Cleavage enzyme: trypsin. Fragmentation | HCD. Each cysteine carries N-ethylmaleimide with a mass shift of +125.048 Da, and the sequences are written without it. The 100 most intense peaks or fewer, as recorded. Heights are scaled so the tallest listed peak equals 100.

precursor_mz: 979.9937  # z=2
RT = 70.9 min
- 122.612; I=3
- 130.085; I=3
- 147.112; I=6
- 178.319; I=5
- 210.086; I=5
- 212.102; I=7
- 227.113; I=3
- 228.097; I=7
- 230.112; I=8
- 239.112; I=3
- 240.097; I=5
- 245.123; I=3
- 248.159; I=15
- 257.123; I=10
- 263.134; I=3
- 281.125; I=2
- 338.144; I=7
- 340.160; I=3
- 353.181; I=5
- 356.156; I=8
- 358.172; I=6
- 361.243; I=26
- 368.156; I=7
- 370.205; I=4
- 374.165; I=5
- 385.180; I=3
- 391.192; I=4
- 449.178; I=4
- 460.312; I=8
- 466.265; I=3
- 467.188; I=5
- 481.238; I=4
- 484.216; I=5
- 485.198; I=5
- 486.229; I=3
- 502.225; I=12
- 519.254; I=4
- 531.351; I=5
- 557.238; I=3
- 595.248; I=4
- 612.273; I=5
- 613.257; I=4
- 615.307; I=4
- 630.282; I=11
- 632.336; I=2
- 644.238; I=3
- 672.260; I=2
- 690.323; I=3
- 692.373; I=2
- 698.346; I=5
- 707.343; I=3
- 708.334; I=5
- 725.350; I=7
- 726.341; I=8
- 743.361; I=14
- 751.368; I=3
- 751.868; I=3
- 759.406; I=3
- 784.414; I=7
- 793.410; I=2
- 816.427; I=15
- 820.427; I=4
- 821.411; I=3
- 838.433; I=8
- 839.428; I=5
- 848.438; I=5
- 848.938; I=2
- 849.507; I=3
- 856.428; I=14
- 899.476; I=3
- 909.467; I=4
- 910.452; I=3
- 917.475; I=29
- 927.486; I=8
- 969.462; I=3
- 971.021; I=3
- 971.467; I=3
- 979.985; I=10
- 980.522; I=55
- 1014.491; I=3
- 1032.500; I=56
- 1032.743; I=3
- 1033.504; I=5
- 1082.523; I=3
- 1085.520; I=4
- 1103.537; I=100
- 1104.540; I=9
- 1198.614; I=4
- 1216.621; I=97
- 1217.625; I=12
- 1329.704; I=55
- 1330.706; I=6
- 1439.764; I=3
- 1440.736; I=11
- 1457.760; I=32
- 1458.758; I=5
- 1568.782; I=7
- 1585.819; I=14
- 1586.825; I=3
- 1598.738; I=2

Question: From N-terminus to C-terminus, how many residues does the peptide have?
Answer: 18 amino acid residues.

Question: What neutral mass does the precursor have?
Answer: The neutral mass is 1957.973 Da, from (m/z − 1.00728) × 2.

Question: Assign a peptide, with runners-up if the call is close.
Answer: GSTQQQLLADTGCAVLTK, 99%

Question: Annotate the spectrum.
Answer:
1103.54 → y10
1216.62 → y11
1032.50 → y9
1329.70 → y12
1457.76 → y13
917.48 → y8
361.24 → y3
248.16 → y2
816.43 → y7
1585.82 → y14
743.36 → b7
1217.63 → y11 iso1
502.23 → b5
630.28 → b6
1440.74 → y13-NH3
257.12 → internal-QQ
1104.54 → y10 iso1
356.16 → b4-H2O
726.34 → b7-NH3
460.31 → y4
838.43 → b8-H2O
230.11 → internal-TQ
927.49 → b9
228.10 → b3-H2O
212.10 → internal-TQ-H2O
725.35 → b7-H2O
1568.78 → y14-NH3
784.41 → y14-H2O^2+
1330.71 → y12 iso1
358.17 → internal-TQQ
147.11 → y1
484.22 → b5-H2O
374.17 → b4
1033.50 → y9 iso1
485.20 → b5-NH3
531.35 → y5
612.27 → b6-H2O
1458.76 → y13 iso1
839.43 → b8-H2O iso1
848.44 → y15-H2O^2+
613.26 → b6-NH3
370.21 → internal-QQL
909.47 → b9-H2O
1085.52 → y10-H2O
1198.61 → y11-H2O
910.45 → b9-NH3
340.16 → internal-TQQ-H2O
1439.76 → y13-H2O
130.09 → y1-NH3
1014.49 → y9-H2O
759.41 → y6
486.23 → internal-TQQQ
1586.83 → y14 iso1
385.18 → internal-QQQ
793.41 → y14^2+
1598.74 → b15
848.94 → y15-H2O^2+ iso1

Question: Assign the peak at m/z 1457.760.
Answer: m/z 1457.760 is assigned as y13, that is, the last 13 residues (QLLADTGCAVLTK), charge 1+.

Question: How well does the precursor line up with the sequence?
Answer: Computed m/z 979.9962, giving -2.6 ppm error.

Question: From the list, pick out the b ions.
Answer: b4, b5, b6, b7, b9 and b15.

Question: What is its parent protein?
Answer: RHTO0S01e00100g1_1 (RHTO0S_01e00100g, A0A061AJL5, Rhodotorula toruloides), residues 128 to 145; number of other genes with the same peptide: 2.